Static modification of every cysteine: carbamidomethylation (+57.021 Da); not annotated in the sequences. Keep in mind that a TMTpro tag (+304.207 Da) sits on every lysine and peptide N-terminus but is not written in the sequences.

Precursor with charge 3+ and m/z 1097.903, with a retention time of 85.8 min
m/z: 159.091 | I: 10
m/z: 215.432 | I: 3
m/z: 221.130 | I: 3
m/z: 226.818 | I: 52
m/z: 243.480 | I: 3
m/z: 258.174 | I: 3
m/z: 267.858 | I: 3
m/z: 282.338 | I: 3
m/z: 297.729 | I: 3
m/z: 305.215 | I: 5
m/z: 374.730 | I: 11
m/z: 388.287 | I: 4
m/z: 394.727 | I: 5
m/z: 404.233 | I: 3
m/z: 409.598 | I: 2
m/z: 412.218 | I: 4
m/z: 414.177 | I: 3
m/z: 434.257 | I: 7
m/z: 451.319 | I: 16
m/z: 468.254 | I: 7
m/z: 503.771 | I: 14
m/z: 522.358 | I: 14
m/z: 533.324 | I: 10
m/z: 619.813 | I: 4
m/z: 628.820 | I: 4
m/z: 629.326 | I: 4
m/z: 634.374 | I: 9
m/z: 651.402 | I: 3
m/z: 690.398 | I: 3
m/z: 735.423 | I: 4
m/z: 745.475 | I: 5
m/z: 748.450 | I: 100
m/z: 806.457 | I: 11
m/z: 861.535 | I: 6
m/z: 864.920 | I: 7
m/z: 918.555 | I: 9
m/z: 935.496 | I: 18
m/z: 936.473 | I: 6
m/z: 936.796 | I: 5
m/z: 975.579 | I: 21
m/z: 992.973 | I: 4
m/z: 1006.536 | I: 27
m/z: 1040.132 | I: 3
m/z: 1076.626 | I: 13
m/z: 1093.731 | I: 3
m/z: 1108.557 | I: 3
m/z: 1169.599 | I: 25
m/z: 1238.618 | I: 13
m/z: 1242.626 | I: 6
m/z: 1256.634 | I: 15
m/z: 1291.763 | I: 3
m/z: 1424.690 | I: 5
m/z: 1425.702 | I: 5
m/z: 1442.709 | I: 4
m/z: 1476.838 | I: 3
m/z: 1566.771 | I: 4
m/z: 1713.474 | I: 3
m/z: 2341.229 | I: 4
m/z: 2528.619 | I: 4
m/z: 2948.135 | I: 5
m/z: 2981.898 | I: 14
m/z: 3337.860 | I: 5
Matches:
  EVTTAEAYSWTQGSWTLTGGLPEAK (prob. 99%)
Modifications: only the fixed ones; Matched intensity: 63%; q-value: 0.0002; Measured neutral mass: 3290.687 Da
Peak annotations:
| m/z | ion |
|---|---|
| 748.450 | y4 |
| 1006.536 | b7 |
| 1169.599 | b8 |
| 975.579 | y7 |
| 935.496 | b6 |
| 451.319 | y1 |
| 1256.634 | b9 |
| 522.358 | y2 |
| 1076.626 | y8 |
| 1238.618 | b9-18 |
| 806.457 | b5 |
| 374.730 | y4^2 |
| 533.324 | b2 |
| 159.091 | imm(W) |
| 918.555 | y6 |
| 634.374 | b3 |
| 434.257 | b1 |
| 861.535 | y5 |
| 1425.702 | b10-18 isotope |
| 305.215 | cleaved tag |
| 1424.690 | b10-18 |
| 735.423 | b4 |
| 1442.709 | b10 |
| 651.402 | y3 |
| 1476.838 | y11 |

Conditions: Cleavage enzyme: trypsin. Acquisition instrument: Orbitrap Fusion Lumos.